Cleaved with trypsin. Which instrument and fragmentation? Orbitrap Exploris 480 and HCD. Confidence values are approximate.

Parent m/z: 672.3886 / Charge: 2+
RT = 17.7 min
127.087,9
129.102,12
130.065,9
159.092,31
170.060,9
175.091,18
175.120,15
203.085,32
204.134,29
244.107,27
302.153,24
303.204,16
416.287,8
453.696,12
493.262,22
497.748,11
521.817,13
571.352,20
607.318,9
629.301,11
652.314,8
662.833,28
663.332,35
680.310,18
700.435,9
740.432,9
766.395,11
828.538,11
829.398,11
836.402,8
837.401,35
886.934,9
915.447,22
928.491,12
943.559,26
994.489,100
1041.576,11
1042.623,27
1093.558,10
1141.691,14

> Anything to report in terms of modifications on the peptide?
No reportable modification.

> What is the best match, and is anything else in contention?
AMVVDKQGVIVGK, probability 99%

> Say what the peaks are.
203.09 is b2, 204.13 is y2, 1042.62 is y10, 943.56 is y9, 302.15 is b3, 571.35 is y11^2+, 175.09 is a2, 303.20 is y3, 1141.69 is y11, 521.82 is y10^2+, 129.10 is y1-H2O, 928.49 is b9, 1041.58 is b10, 828.54 is y8, 700.44 is y7, 416.29 is y4

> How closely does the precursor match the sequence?
The calculated m/z equals 672.3894; accordingly, the error equals -1.2 ppm.

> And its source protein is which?
L-fuculokinase (fucK, B2UN37), residues 15 to 27.